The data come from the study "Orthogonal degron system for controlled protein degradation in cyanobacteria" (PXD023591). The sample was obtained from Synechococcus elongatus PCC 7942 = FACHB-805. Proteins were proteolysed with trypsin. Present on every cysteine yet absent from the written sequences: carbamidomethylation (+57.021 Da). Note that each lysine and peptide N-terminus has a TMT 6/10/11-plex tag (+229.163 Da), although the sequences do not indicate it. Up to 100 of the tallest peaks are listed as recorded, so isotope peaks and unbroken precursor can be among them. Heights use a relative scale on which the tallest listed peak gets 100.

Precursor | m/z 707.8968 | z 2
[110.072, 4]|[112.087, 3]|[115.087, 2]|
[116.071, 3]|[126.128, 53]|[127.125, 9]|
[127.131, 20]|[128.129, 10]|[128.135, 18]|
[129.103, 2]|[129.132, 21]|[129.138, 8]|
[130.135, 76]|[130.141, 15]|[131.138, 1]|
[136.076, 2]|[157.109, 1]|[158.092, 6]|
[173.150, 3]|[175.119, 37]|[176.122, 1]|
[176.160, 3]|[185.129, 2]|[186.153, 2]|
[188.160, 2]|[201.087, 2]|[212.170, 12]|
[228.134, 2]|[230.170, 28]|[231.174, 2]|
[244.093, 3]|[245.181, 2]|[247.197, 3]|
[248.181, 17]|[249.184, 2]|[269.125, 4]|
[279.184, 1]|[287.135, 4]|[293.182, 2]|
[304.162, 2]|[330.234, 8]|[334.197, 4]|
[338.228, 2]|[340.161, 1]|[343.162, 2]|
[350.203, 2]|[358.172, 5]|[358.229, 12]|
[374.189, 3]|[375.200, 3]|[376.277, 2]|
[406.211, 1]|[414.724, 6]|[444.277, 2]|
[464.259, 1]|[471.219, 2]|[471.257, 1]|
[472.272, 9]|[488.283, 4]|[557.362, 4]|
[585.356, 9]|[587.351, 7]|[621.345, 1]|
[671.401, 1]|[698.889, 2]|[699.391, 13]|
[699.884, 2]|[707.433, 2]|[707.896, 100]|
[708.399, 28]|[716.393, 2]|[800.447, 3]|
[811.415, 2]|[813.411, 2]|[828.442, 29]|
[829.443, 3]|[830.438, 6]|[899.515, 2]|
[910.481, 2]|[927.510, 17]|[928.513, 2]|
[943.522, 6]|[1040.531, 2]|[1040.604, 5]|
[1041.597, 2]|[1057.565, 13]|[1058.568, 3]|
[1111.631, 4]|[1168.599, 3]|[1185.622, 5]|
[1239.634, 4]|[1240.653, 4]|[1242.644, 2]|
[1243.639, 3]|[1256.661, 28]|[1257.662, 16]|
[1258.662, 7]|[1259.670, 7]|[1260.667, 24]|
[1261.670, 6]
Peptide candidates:
#1 QNLNEVLAER	99%
Mods: only the fixed ones
Calculated mass: 1413.7779 Da
Matched intensity: 74%
Backbone bonds with an ion: 9 of 9
Protein match: ATP-dependent Clp protease proteolytic subunit 1 (clpP1, P54415)
Location: 146-155
Taxon: Synechococcus elongatus
Measured neutral mass: 1413.779 Da
What each peak is: 112.087 imm(R-NH3), 126.128 tag reporter, 127.125 tag reporter, 127.131 tag reporter, 128.129 tag reporter, 128.135 tag reporter, 129.132 tag reporter, 129.138 tag reporter, 130.135 tag reporter, 130.141 tag reporter, 131.138 tag reporter, 157.109 y1-H2O, 158.092 y1-NH3, 175.119 y1, 176.122 y1+i, 185.129 internal-LA, 201.087 internal-AE, 228.134 internal-NL, 230.170 whole tag, 231.174 whole tag+i, 244.093 internal-NE, 287.135 y2-NH3, 304.162 y2, 330.234 a1, 343.162 internal-NEV, 358.172 y3-NH3, 358.229 b1, 375.200 y3, 444.277 a2, 471.219 internal-NLNE, 471.257 y4-NH3, 472.272 b2, 488.283 y4, 557.362 a3, 585.356 b3, 587.351 y5, 698.889 precursor-H2O^2, 707.896 precursor^2, 708.399 precursor^2+i, 716.393 y6, 800.447 a5, 811.415 b5-NH3, 813.411 y7-NH3, 828.442 b5, 829.443 b5+i, 830.438 y7, 899.515 a6, 910.481 b6-NH3, 927.510 b6, 928.513 b6+i, 943.522 y8, 1040.531 y9-NH3, 1040.604 b7, 1057.565 y9, 1058.568 y9+i, 1111.631 b8